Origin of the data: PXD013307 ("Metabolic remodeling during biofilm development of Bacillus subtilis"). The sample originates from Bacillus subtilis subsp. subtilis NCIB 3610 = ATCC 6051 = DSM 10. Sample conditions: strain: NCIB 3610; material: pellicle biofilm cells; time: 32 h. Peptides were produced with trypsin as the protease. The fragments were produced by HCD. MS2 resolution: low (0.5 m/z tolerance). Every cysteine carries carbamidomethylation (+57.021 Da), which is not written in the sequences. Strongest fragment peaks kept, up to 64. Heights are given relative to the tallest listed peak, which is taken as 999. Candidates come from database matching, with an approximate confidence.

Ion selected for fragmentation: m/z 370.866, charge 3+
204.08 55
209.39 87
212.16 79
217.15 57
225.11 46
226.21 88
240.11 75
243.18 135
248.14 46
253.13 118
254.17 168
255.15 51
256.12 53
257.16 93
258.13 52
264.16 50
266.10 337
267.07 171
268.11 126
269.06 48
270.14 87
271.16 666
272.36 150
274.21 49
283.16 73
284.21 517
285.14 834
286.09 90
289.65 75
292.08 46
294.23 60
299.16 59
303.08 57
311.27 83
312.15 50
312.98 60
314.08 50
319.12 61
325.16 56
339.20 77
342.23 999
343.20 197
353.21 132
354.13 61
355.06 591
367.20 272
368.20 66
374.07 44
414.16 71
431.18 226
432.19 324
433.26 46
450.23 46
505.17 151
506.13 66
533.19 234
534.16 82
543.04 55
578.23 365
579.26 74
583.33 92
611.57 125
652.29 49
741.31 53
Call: RNVYFFHK (98%)
Share of listed intensity explained: 44%
Bond coverage: 5 of 7
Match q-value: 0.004
Taxon: Bacillus subtilis
Observed mass: 1109.576 Da
Matched peaks: 243.18 -> a2, 253.13 -> b2-H2O, 254.17 -> b2-NH3, 266.10 -> y2-H2O, 271.16 -> b2, 284.21 -> y2, 289.65 -> y4++, 342.23 -> a3, 353.21 -> b3-NH3, 431.18 -> y3, 533.19 -> b4, 534.16 -> b4 isotope, 578.23 -> y4, 579.26 -> y4 isotope, 741.31 -> y5